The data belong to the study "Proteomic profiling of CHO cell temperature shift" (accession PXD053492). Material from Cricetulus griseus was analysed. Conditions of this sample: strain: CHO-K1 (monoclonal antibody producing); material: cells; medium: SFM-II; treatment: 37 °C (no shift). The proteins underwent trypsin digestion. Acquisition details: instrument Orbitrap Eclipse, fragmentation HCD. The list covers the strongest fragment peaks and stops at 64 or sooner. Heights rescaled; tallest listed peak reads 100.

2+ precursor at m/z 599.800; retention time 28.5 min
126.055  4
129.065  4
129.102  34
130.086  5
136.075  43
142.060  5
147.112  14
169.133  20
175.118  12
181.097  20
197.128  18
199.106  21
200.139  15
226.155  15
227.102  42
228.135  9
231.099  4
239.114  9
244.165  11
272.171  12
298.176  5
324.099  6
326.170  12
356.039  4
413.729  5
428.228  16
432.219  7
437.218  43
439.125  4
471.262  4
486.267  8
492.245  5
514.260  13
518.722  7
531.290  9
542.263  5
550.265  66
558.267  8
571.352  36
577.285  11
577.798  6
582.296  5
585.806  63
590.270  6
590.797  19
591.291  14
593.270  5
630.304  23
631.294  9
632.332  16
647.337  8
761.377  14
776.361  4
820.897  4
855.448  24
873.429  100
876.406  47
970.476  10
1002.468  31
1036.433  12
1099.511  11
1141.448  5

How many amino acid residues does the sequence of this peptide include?
It has 11 residues.

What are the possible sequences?
VPEPESQTSPK, almost certain, 99%

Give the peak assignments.
m/z 147.112: y1
m/z 244.165: y2
m/z 647.337: y6
m/z 873.429: y8
m/z 437.218: y8++
m/z 1002.468: y9
m/z 550.265: y10++
m/z 197.128: b2
m/z 326.170: b3
m/z 129.102: y1-H2O
m/z 130.086: y1-NH3
m/z 226.155: y2-H2O
m/z 630.304: y6-NH3
m/z 169.133: a2
m/z 298.176: a3
m/z 590.797: precursor-H2O++
m/z 591.291: precursor-NH3++